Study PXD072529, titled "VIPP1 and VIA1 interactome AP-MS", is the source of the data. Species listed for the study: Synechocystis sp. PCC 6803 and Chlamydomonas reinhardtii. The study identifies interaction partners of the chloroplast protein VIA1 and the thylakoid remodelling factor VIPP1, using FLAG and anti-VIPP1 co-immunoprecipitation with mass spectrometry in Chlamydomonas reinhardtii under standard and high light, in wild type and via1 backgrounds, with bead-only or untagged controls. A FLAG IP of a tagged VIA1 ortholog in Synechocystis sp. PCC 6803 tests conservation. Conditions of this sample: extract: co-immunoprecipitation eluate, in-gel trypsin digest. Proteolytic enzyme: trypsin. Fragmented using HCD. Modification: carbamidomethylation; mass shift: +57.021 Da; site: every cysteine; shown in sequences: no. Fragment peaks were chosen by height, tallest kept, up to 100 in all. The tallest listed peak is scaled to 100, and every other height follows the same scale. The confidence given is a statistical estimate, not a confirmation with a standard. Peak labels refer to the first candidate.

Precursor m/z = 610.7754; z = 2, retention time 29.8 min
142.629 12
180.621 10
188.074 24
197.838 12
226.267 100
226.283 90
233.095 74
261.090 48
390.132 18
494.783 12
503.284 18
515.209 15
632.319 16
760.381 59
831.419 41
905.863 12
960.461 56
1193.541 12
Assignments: 503.28 -> y5, 632.32 -> y6 +E, 760.38 -> y8 +GA, 831.42 -> y9 +A, 960.46 -> y10 +E, 261.09 -> b2 +ME, 390.13 -> b3 +E, 233.10 -> a2
Ranked matches: {"MEEAGAEGAEVK": "probable"}
Mods: none | Molecular formula: C49H81N13O21S | Theoretical neutral mass: 1219.5391 Da | Error: -2.3 ppm | Intensity explained: 52% | Backbone bonds with an ion: 5 of 11 | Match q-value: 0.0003 | Protein match: Suppressor of forked domain-containing protein (CHLRE_16g670300v5, A0A2K3CUA0) | Location: 281-292 | Species: Chlamydomonas reinhardtii | Order taken from the database: M1-E2, G5-A6, G8-K12